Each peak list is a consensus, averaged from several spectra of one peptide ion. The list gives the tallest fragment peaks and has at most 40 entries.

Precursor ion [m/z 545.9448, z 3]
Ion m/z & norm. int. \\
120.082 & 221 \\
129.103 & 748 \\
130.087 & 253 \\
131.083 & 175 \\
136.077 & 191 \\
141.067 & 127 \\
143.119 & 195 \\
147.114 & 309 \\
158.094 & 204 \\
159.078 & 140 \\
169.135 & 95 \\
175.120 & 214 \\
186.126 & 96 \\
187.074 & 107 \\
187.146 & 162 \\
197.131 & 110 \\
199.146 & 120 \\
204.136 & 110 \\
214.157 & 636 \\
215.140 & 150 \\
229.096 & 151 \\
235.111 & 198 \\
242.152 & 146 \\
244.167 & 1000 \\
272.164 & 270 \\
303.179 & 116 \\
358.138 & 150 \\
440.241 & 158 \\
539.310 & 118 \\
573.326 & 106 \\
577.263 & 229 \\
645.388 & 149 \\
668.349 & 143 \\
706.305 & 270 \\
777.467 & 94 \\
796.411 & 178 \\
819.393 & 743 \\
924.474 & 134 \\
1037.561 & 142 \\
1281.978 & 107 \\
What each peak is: 175.120 is y1, 303.179 is y2, 440.241 is y3, 539.310 is y4, 668.349 is y5, 796.411 is y6, 924.474 is y7, 1037.561 is y8, 242.152 is b2, 158.094 is y1-NH3, 214.157 is a2, 358.138 is NNE internal
First choice: (cam)-ALNNELQQEVHQR [98%]
Theoretical neutral mass: 1634.8125 Da; Matched intensity: 26%; Backbone bonds with an ion: 9 of 12; Protein match: Bifunctional uridylyltransferase/uridylyl-removing enzyme (glnD, P27249); Residues whose order the peaks leave open: A1-L2, N3-E5

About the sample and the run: Taxon: Escherichia coli. The method of fragmentation was HCD.